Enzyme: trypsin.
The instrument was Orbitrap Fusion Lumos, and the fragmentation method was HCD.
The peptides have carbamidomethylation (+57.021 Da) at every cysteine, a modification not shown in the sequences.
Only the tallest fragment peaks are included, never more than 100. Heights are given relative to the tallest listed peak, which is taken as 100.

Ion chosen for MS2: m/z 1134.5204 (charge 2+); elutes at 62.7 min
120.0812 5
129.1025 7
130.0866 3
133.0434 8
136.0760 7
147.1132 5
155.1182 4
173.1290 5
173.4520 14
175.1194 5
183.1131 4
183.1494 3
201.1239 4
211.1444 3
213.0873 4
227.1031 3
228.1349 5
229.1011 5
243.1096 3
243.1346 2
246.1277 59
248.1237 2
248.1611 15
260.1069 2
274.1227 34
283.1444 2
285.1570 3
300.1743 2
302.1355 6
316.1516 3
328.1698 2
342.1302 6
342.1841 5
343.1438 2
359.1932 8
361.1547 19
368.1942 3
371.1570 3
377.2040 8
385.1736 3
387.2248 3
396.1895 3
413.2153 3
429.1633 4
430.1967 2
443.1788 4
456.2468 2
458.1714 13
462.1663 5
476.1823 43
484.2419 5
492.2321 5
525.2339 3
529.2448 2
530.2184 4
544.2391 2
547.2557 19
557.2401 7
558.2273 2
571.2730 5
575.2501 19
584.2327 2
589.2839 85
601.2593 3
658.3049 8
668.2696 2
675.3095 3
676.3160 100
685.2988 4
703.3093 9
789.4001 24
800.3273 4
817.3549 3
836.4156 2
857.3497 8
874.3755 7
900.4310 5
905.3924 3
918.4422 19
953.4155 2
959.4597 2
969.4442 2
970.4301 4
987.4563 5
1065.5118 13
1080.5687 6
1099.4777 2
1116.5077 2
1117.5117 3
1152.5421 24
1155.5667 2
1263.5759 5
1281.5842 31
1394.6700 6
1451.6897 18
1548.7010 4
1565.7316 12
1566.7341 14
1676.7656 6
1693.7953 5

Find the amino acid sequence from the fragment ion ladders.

In neutral form, the 2+ precursor at m/z 1134.5204 has a mass of 2267.026 Da.

y ladder from the C-terminus, baseline water + proton = 19.018:
y1 147.1132: +128.0954 = K
y2 248.1611: +101.0479 = T
y3 377.2040: +129.0429 = E
y4 492.2321: +115.0281 = D
y5 589.2839: +97.0518 = P
y6 676.3160: +87.0321 = S
y7 789.4001: +113.0841 = L/I
y8 918.4422: +129.0421 = E
y9 1065.5118: +147.0696 = F
y10 1152.5421: +87.0303 = S
y11 1281.5842: +129.0421 = E
y12 1394.6700: +113.0858 = L/I
y13 1451.6897: +57.0197 = G
y14 1565.7316: +114.0419 = N
y15 1693.7953: +128.0637 = Q
From the last y ion up to MH+: 574.24 = a stretch of undetermined residues

b series | from N-terminus | start H+ (1.007):
b2 274.1227: +273.1154 = a gap (could be C(+57.02) + L/I, or S + W, in either order)
b3 361.1547: +87.0320 = S
b4 476.1823: +115.0276 = D
b5 575.2501: +99.0678 = V
b6 703.3093: +128.0592 = Q
b7 817.3549: +114.0456 = N
b8 874.3755: +57.0206 = G
b9 987.4563: +113.0808 = L/I
b10 1116.5077: +129.0514 = E

Reading, N- to C-terminus: (273.1154 Da)SDVQNGLESFELSPDETK (unresolved stretches are given as masses). Each L may be isoleucine.

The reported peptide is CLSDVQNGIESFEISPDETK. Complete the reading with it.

Gap 273.1154 -> C[Carbamidomethyl]L (273.115)
Peptide mass: 2267.026 Da (calculated).

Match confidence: 99%
Identified fragments: 676.3160 (y6), 589.2839 (y5), 246.1277 (a2), 476.1823 (b4), 274.1227 (b2), 1281.5842 (y11), 1152.5421 (y10), 789.4001 (y7), 547.2557 (a5), 918.4422 (y8), 361.1547 (b3), 575.2501 (b5), 1451.6897 (y13), 248.1611 (y2), 1566.7341 (y14 isotope), 458.1714 (b4-H2O), 1065.5118 (y9), 1565.7316 (y14), 703.3093 (b6), 133.0434 (a1), 377.2040 (y3), 857.3497 (b8-NH3), 359.1932 (y3-H2O), 658.3049 (y6-H2O), 129.1025 (y1-H2O), 557.2401 (b5-H2O), 874.3755 (b8), 342.1302 (internal PDE), 302.1355 (internal SDV), 1394.6700 (y12), 1676.7656 (y15-NH3), 987.4563 (b9), 228.1349 (internal VQ), 571.2730 (y5-H2O), 1263.5759 (y11-H2O), 492.2321 (y4), 147.1132 (y1), 900.4310 (y8-H2O), 1693.7953 (y15), 173.1290 (internal LS-CO), 120.0812 (imm(F)), 970.4301 (b9-NH3), 800.3273 (b7-NH3), 183.1131 (internal LS-H2O), 443.1788 (internal PDET), 1548.7010 (y14-NH3), 213.0873 (internal PD), 429.1633 (internal SPDE), 201.1239 (internal LS), 685.2988 (b6-H2O), 243.1096 (internal QN), 285.1570 (internal NGI), 817.3549 (b7), 130.0866 (y1-NH3), 1117.5117 (b10 isotope), 316.1516 (internal LSD), 675.3095 (a6), 413.2153 (internal QNGI), 959.4597 (a9), 969.4442 (b9-H2O), 1116.5077 (b10), 243.1346 (internal IE), 1099.4777 (b10-NH3), 343.1438 (b3-H2O), 430.1967 (internal SDVQ)